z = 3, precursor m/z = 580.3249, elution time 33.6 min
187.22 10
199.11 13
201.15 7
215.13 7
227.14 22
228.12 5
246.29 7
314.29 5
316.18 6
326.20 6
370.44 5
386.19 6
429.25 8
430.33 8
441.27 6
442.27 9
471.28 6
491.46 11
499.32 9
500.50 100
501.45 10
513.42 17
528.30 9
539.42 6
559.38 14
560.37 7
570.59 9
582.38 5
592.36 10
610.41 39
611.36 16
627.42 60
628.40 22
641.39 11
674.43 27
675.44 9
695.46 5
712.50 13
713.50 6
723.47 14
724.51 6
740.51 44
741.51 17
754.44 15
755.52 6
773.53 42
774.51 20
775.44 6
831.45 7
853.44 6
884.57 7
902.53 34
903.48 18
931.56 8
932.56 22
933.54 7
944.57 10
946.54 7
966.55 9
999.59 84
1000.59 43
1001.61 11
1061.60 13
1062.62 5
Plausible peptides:
1. KIEAANLPEVDEALVK: 99%
Modifications: none
Calculated mass: 1737.9513 Da
Precursor mass error: +0.9 ppm
Matched intensity: 69%
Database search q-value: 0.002
Residues whose order the peaks leave open: K1-A4, A13-L14, V15-K16
Fragment ions: 246.29 [y2] | 430.33 [y4] | 559.38 [y5] | 674.43 [y6] | 773.53 [y7] | 902.53 [y8] | 999.59 [y9] | 500.50 [y9^2] | 442.27 [b4] | 513.42 [b5] | 627.42 [b6] | 314.29 [b6^2] | 740.51 [b7] | 966.55 [b9] | 884.57 [y8-18] | 491.46 [y9-18^2] | 610.41 [b6-17] | 723.47 [b7-17] | 712.50 [a7] | 560.37 [y5 isotope] | 611.36 [b6-17 isotope] | 628.40 [b6 isotope] | 675.44 [y6 isotope] | 724.51 [b7-17 isotope] | 741.51 [b7 isotope] | 774.51 [y7 isotope] | 903.48 [y8 isotope] | 1000.59 [y9 isotope]

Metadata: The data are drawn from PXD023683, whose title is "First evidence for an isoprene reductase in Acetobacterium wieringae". The proteins had been digested by trypsin. The instrument in this experiment was Orbitrap Fusion Lumos; ions were fragmented by HCD. Fragments were measured at unit resolution, so match them within 0.5 m/z.